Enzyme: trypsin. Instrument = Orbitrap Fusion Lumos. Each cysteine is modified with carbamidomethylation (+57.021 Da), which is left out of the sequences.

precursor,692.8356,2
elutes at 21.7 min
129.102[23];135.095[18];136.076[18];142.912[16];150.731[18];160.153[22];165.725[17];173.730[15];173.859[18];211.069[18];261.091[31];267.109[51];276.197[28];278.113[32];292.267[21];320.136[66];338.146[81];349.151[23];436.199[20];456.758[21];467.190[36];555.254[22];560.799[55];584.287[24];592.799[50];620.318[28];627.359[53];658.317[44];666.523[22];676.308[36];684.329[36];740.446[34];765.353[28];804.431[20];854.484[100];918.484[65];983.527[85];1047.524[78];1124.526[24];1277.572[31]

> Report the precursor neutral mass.
M = (m/z − 1.00728) × 2 = 1383.657 Da.

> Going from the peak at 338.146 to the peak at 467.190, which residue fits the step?
The spacing of 129.044 matches glutamate (E), whose residue mass is 129.043.

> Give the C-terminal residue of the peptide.
Arginine, i.e. R.

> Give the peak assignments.
y3 436.199; y5 620.318; y7 804.431; y8 918.484; y9 1047.524; y10++ 592.799; b3 338.146; b4 467.190; b7 765.353; y6-CH4SO 627.359; y7-CH4SO 740.446; y8-CH4SO 854.484; y9-CH4SO 983.527; y10-CH4SO++ 560.799; y10-NH3++ 584.287; b3-H2O 320.136; b6-H2O 676.308; precursor-NH3++ 684.329

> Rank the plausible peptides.
EAHENLAIAM(ox)NR
Certainty: 99%

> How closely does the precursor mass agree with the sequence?
The expected m/z is 692.8355, making the error +0.1 ppm.

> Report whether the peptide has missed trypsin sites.
No site was missed.